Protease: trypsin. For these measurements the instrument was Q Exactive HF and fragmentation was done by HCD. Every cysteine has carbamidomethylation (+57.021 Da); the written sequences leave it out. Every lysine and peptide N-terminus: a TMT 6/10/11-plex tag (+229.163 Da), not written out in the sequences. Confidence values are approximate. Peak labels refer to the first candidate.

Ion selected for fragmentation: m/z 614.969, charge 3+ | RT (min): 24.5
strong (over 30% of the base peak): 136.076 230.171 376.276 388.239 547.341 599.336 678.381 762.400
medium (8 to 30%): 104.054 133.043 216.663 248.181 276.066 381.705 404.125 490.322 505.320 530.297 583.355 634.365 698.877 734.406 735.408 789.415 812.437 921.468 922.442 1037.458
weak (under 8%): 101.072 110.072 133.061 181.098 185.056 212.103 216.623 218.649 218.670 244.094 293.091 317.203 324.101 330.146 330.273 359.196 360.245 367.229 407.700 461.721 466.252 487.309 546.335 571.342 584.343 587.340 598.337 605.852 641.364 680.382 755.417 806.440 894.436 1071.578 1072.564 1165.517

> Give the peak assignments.
imm. Q (101.072), imm. M (104.054), imm. C(cam) (133.043), imm. Y (136.076), int(PN) (212.103), cleaved tag (230.171), int(DQ) (244.094), int(CD) (276.066), b_1 (317.203), int(YC) (324.101), a_2 (360.245), y_1 (376.276), b_2 (388.239), int(CDQ) (404.125), y_2 (490.322), y_3 (547.341), a_4 (571.342), b_4 (599.336), y_4 (678.381), a_5 (734.406), b_5 (762.400), y_5-NH3 (789.415), y_5 (806.440), y_6 (921.468), b_7 (1037.458), b_8 (1165.517)

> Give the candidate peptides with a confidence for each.
SAPNYCDQMGNK
ID confidence: 99%

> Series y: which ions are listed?
y1, y2, y3, y4, y5 and y6.

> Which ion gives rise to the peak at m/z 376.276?
That peak, m/z 376.276, is y_1: the last residue (K), charge 1+.